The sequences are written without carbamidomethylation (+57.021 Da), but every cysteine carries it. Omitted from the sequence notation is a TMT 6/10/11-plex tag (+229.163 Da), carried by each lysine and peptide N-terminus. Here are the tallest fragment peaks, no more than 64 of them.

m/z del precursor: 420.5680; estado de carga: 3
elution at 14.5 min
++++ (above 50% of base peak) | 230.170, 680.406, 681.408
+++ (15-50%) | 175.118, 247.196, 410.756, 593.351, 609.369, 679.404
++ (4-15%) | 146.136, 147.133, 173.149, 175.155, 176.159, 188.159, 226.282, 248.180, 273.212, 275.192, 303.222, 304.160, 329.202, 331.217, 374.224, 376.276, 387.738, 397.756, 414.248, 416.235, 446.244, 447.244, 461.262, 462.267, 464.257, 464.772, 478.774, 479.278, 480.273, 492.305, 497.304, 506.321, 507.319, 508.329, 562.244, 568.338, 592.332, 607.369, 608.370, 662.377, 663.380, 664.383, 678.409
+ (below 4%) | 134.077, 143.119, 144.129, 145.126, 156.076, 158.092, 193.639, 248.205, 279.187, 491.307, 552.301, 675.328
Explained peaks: 175.118 -> y(1) +R | 304.160 -> y(2) +E | 562.244 -> y(4) +EE | 675.328 -> y(5) +L | 193.639 -> b(1)²⁺ +R | 414.248 -> b(5)²⁺ | 478.774 -> b(6)²⁺ +E | 158.092 -> y(1)-NH3 | 497.304 -> b(2)-NH3 | 568.338 -> b(3)-NH3 | 230.170 -> intact tag
Top candidate: RQALEEER
Confidence: 90%
Calculated mass: 1258.6833 Da; Mass error: -0.9 ppm; Share of listed intensity explained: 19%; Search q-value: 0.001; Species: Homo sapiens; Measured neutral mass: 1258.682 Da; Order not fixed by the main ion series: Q2-A3

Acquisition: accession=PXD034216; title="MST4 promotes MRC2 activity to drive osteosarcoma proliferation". Origin (species): Homo sapiens. Experimental condition: strain: SaOS-2; material: osteosarcoma cells; tmt mix: MST4 overexpression and empty vector control, three replicates each. Protease for the digest: trypsin. The instrument was Orbitrap Fusion, and the fragmentation method was HCD.